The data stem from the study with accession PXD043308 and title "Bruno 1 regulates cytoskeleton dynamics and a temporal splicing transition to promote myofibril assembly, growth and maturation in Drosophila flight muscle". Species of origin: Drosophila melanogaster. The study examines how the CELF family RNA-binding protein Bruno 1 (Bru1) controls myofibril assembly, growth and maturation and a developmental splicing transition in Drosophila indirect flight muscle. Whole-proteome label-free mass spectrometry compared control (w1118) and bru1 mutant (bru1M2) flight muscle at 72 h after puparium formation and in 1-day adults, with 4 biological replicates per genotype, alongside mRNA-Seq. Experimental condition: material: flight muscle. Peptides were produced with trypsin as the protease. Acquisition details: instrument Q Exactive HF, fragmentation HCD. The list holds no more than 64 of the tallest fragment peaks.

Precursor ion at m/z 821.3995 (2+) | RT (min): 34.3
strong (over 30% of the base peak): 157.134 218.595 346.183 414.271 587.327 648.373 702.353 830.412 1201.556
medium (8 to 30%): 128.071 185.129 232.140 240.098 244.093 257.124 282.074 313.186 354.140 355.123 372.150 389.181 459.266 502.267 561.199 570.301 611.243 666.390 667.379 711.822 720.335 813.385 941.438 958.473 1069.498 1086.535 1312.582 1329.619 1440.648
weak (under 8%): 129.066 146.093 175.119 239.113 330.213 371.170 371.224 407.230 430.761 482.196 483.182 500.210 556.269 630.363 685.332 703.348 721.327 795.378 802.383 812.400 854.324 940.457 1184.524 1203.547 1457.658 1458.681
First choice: AIQQDQQQDQLNGR, 99%
Precursor mass error: -1.3 ppm; Share of listed intensity explained: 55%; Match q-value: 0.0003; Neutral mass: 1640.784 Da; Termini: one end was not made by the enzyme
Ions assigned: a2 157.134; y1 175.119; b2 185.129; y2 232.140; internal QD 244.093; internal QQ 257.124; b3 313.186; y3 346.183; internal QQD 372.150; y4 459.266; internal QQDQ 500.210; b5 556.269; y5-NH3 570.301; y5 587.327; y6-NH3 685.332; y6 702.353; y12-H2O++ 720.335; b7 812.400; y7-NH3 813.385; y7 830.412; b8 940.457; y8-NH3 941.438; y8 958.473; y9-NH3 1069.498; y9 1086.535; y10-NH3 1184.524; y10 1201.556; y11-NH3 1312.582; y11 1329.619; y12-NH3 1440.648; y12 1457.658